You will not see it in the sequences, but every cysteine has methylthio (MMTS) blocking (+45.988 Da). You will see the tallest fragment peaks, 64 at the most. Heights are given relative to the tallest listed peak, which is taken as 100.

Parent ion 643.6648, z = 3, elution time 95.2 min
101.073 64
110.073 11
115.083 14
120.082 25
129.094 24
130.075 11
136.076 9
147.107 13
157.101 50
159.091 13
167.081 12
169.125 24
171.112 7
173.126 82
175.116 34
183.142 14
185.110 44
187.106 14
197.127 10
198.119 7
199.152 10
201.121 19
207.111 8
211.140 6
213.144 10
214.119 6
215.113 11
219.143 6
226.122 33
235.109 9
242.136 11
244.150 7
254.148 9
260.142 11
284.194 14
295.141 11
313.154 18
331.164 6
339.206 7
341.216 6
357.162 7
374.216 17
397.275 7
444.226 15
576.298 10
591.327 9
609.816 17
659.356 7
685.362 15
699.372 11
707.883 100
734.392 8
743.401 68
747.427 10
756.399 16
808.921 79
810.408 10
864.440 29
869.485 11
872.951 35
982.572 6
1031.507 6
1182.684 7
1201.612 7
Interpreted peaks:
F immonium: 120.082
W immonium: 159.091
b2-H2O: 167.081
int(GL): 171.112
y1: 175.116
int(PV): 197.127
y4-NH3^2+: 214.119
int(PVG): 254.148
b3-H2O: 295.141
b3: 313.154
int(PQM): 357.162
y6^2+: 374.216
y5: 591.327
y10^2+: 609.816
y11^2+: 659.356
y12-NH3^2+: 699.372
y12^2+: 707.883
y13-H2O^2+: 734.392
y13^2+: 743.401
y6: 747.427
y14^2+: 808.921
y15^2+: 872.951
y8-NH3: 1031.507
y10-NH3: 1201.612
Candidate sequences: {"SPQMAPVGLWDRFPTAR": "almost certain, 99%"}
Mods: none
Precursor mass error: -0.1 ppm
Cleavages seen: 9 of 16
Neutral mass: 1927.973 Da
Order not fixed by the main ion series: S1-P2, G8-D11, F13-A16

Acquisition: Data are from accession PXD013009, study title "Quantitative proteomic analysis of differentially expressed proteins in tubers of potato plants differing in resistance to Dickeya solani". The sample was taken from Solanum tuberosum. The sample: material: tuber tissue. The digest was prepared with trypsin. The data come from Q Exactive.